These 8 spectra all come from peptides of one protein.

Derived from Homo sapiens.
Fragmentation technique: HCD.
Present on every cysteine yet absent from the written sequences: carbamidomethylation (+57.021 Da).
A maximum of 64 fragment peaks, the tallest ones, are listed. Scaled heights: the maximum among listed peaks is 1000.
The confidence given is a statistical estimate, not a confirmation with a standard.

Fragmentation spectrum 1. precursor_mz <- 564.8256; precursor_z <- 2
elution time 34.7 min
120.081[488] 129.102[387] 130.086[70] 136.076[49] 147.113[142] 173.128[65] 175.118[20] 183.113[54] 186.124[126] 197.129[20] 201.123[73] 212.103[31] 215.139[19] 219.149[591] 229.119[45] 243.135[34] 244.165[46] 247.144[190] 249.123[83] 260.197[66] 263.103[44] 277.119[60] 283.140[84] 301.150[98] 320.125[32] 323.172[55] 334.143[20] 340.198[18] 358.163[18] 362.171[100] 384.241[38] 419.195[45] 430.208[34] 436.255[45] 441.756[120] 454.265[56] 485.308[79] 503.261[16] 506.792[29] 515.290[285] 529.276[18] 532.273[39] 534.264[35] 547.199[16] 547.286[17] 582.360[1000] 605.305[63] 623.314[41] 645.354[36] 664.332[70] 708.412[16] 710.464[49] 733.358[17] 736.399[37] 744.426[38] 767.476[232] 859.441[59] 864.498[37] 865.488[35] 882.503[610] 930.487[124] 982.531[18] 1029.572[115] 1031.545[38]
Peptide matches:
1. VFDGKPPQLK, probability 99%
Labelled peaks:
582.360 y_5
882.503 y_8
219.149 a_2
120.081 immonium F
129.102 y_1-H2O
515.290 y_9++
767.476 y_7
247.144 b_2
147.113 y_1
186.124 GK internal
441.756 y_8++
1029.572 y_9
362.171 b_3
301.150 DGK internal
485.308 y_4
130.086 y_1-NH3
260.197 y_2
323.172 PPQ internal
436.255 PPQL internal
419.195 b_4
263.103 FD internal
384.241 y_7++
864.498 y_8-H2O
320.125 FDG internal
529.276 b_5-H2O
982.531 b_9
547.286 b_5

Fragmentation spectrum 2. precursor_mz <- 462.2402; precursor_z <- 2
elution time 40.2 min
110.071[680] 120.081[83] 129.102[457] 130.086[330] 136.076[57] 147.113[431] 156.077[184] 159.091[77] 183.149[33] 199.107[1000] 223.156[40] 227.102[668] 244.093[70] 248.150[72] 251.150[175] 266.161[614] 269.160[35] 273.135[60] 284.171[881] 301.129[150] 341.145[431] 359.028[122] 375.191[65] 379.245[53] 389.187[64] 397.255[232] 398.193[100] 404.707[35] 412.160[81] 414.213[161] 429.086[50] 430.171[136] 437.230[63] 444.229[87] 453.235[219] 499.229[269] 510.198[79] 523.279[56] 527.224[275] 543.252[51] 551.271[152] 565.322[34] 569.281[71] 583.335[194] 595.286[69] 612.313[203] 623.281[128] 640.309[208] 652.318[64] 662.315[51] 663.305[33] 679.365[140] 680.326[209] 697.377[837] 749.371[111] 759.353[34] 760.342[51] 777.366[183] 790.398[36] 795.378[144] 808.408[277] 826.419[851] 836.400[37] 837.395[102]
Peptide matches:
1. PENWLHK, probability 99%
Labelled peaks:
199.107 a_2
284.171 y_2
826.419 y_6
697.377 y_5
110.071 immonium H
227.102 b_2
266.161 y_2-H2O
129.102 y_1-H2O
147.113 y_1
341.145 b_3
130.086 y_1-NH3
808.408 y_6-H2O
527.224 b_4
499.229 a_4
397.255 y_3
453.235 prec-H2O++
640.309 b_5
612.313 a_5
583.335 y_4
777.366 b_6
251.150 LH internal
414.213 NWL internal
551.271 NWLH internal
301.129 NW internal
430.171 ENW internal
623.281 b_5-NH3
749.371 a_6
412.160 ENW-H2O internal
510.198 b_4-NH3
159.091 immonium W
244.093 EN internal
389.187 b_6++
437.230 WLH internal
273.135 NW-CO internal
379.245 y_3-H2O
760.342 b_6-NH3
543.252 ENWL internal
223.156 LH-CO internal
404.707 y_6-H2O++
759.353 b_6-H2O
565.322 y_4-H2O

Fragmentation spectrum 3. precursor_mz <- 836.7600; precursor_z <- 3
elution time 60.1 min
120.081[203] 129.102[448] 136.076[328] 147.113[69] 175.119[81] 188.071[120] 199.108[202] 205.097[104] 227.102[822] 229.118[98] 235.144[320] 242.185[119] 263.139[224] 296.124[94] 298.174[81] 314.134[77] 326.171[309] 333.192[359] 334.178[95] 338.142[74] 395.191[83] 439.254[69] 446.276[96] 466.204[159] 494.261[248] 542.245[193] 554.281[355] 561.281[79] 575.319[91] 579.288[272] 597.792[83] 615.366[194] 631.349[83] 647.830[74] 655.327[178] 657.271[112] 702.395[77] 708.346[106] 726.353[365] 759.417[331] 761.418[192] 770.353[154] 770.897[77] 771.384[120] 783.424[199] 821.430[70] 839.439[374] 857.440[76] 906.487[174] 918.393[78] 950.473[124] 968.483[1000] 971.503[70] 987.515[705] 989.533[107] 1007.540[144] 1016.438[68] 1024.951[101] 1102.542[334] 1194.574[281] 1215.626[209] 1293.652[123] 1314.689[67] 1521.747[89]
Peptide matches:
1. EAHQLFLEPEVLDPESVELKW, probability 99%
Labelled peaks:
968.483 b_8
227.102 EP internal
987.515 y_8
839.439 b_7
726.353 b_6
333.192 y_2
554.281 PEVLD internal
1102.542 y_9
326.171 PEV internal
1194.574 b_10
579.288 b_5
494.261 y_8++
1215.626 y_10
120.081 immonium F
199.108 EP-CO internal
542.245 PESVE internal
761.418 y_6
655.327 PESVEL internal
466.204 b_4
950.473 b_8-H2O
1293.652 b_11
242.185 LK internal
708.346 b_6-H2O
205.097 y_1
229.118 EV internal
446.276 y_3
296.124 PES-H2O internal
575.319 y_4
1521.747 b_13
597.792 b_10++
561.281 b_5-H2O
770.897 y_13++
314.134 PES internal
338.142 b_3
821.430 b_7-H2O
439.254 PEVL internal
1314.689 y_11

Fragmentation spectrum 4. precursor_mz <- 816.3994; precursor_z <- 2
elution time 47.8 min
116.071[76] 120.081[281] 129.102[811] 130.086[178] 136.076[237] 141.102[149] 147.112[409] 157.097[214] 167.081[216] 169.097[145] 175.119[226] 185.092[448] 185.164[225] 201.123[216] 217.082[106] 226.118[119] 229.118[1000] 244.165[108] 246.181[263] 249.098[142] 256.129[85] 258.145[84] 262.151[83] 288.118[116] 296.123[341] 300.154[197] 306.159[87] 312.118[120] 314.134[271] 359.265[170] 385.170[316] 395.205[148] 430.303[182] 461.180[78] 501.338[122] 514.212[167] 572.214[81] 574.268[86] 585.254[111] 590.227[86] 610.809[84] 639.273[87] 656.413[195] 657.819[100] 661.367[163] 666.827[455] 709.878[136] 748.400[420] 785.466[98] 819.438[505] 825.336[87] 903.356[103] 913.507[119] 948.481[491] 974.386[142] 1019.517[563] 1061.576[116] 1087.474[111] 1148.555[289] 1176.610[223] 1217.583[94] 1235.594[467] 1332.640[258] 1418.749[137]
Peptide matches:
1. LDAPSEAEASCAALVK, probability 99%
Labelled peaks:
229.118 b_2
129.102 y_1-H2O
1019.517 y_10
819.438 y_8
948.481 y_9
1235.594 y_12
666.827 y_13++
185.092 PS internal
748.400 y_7
147.112 y_1
296.123 PSE-H2O internal
385.170 APSE internal
1148.555 y_11
314.134 PSE internal
246.181 y_2
1332.640 y_13
201.123 a_2
167.081 PS-H2O internal
157.097 PS-CO internal
300.154 b_3
430.303 y_4
130.086 y_1-NH3
359.265 y_3
514.212 PSEAE internal
661.367 y_6
141.102 AP-CO internal
169.097 AP internal
501.338 y_5
288.118 SEA internal
585.254 PSEAEA internal
217.082 SE internal
657.819 y_13-H2O++
1217.583 y_12-H2O
256.129 APS internal

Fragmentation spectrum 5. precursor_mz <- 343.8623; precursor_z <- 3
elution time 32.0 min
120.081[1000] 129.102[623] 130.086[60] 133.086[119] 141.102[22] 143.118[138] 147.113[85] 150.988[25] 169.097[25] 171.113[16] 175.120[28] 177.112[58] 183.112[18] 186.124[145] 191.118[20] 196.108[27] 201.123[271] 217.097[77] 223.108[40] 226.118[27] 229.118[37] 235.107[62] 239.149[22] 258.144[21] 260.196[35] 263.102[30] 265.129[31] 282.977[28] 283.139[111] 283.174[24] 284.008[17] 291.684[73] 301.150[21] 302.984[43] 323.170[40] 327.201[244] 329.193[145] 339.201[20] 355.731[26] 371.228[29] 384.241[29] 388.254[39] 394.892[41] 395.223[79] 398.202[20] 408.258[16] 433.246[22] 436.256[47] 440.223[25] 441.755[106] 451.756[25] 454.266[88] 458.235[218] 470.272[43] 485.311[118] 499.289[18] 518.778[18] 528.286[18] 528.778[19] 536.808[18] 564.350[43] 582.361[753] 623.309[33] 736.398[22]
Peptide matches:
1. FDGKPPQLK, probability 99%
Labelled peaks:
120.081 immonium F
582.361 y_5
129.102 y_1-H2O
186.124 GK internal
485.311 y_4
441.755 y_8++
147.113 y_1
291.684 y_5++
235.107 a_2
130.086 y_1-NH3
436.256 PPQL internal
323.170 PPQ internal
388.254 y_3
260.196 y_2
263.102 b_2
371.228 y_3-NH3
384.241 y_7++
226.118 PQ internal
355.731 y_6++
283.174 y_5-NH3++
433.246 y_8-NH3++
301.150 DGK internal
339.201 PQL internal
398.202 DGKP internal

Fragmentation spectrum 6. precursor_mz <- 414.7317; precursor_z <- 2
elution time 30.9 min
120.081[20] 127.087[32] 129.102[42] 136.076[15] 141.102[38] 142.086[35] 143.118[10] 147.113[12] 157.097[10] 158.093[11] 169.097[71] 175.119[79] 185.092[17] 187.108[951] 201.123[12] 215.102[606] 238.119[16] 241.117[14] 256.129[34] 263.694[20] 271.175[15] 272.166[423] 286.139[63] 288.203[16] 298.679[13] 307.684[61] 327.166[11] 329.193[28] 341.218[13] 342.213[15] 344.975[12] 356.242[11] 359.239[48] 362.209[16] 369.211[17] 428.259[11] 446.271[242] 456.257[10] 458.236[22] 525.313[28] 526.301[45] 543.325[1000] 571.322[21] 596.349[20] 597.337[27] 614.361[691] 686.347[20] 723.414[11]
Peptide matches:
1. DVAPSAIR, probability 99%
Labelled peaks:
543.325 y_5
187.108 a_2
614.361 y_6
215.102 b_2
272.166 y_5++
446.271 y_4
175.119 y_1
169.097 AP internal
286.139 b_3
307.684 y_6++
359.239 y_3
526.301 y_5-NH3
141.102 AP-CO internal
256.129 APS internal
525.313 y_5-H2O
597.337 y_6-NH3
596.349 y_6-H2O
185.092 PS internal
369.211 PSAI internal
288.203 y_2
238.119 APS-H2O internal
271.175 y_2-NH3
342.213 y_3-NH3
298.679 y_6-H2O++
428.259 y_4-H2O
158.093 y_1-NH3
327.166 APSA internal
157.097 PS-CO internal

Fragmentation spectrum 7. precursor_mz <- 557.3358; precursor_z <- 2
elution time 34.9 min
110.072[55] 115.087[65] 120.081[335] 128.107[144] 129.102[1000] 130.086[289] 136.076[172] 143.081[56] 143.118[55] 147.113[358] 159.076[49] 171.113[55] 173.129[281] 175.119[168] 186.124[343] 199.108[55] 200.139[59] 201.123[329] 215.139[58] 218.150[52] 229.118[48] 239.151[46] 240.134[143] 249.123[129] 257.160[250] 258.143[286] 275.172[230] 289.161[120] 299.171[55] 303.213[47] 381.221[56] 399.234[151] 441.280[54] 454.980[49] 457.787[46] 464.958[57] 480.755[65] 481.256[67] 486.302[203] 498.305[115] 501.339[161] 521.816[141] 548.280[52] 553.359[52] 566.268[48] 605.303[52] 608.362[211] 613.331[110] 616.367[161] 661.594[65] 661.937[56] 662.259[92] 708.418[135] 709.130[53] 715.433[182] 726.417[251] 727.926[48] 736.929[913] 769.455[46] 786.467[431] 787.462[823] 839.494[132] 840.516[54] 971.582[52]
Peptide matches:
1. (carb)-KRAVDLIQK, probability 90%
Labelled peaks:
129.102 y_1-H2O
786.467 y_7
147.113 y_1
130.086 y_1-NH3
258.143 y_2-NH3
726.417 b_6
257.160 y_2-H2O
275.172 y_2
715.433 y_6
501.339 y_4
616.367 y_5
708.418 b_6-H2O
839.494 b_7
498.305 b_4
613.331 b_5
769.455 y_7-NH3

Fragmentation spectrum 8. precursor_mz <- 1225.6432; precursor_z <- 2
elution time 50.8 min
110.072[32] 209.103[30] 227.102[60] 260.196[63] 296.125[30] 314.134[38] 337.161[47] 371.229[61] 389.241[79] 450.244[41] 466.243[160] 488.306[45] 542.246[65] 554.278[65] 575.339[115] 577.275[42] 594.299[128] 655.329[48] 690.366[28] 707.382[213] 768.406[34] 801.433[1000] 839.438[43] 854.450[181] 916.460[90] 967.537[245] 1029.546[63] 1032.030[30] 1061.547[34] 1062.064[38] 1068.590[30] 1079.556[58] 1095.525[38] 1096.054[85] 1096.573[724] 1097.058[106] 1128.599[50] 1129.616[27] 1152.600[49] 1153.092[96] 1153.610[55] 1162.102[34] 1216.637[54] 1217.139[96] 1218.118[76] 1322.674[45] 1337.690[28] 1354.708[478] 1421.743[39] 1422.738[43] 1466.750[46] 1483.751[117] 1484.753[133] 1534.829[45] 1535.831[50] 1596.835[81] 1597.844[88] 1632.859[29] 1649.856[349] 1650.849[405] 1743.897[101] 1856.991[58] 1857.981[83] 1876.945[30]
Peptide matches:
1. KEAHQLFLEPEVLDPESVELK, probability 99%
Labelled peaks:
801.433 y_7
1096.573 b_9
1354.708 y_12
1650.849 b_14 iso1
1649.856 b_14
967.537 b_8
707.382 b_6
854.450 b_7
466.243 b_4
1484.753 y_13 iso1
594.299 b_5
1483.751 y_13
575.339 y_5
1097.058 y_19++
1743.897 y_15
1153.092 y_20-NH3++
1217.139 prec-NH3++
916.460 y_8
1597.844 y_14 iso1
1096.054 b_19++
1857.981 y_16 iso1
1596.835 y_14
389.241 y_3
554.278 PEVLD internal
542.246 PESVE internal
1029.546 y_9
260.196 y_2
371.229 y_3-H2O
227.102 EP internal
1856.991 y_16
1079.556 b_9-NH3
1216.637 prec-H2O++
1535.831 b_13 iso1
1128.599 y_10
1152.600 b_20++
655.329 PESVEL internal
337.161 AHQ internal
488.306 y_4
1322.674 b_11
1534.829 b_13
1422.738 b_12 iso1
577.275 b_5-NH3
450.244 AHQL internal
1421.743 b_12
314.134 PES internal
1061.547 y_18++
110.072 immonium H
296.125 PES-H2O internal
209.103 AH internal
690.366 b_6-NH3
1337.690 y_12-NH3

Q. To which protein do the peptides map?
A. Flap endonuclease 1 (FEN1, P39748).

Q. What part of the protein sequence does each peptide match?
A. DVAPSAIR (12-19), VFDGKPPQLK (84-93), FDGKPPQLK (85-93), LDAPSEAEASCAALVK (153-168), KRAVDLIQK (244-252), PENWLHK (271-277), KEAHQLFLEPEVLDPESVELK (277-297), EAHQLFLEPEVLDPESVELKW (278-298).

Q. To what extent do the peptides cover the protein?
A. Coverage by residue: 71 of 380 (19%).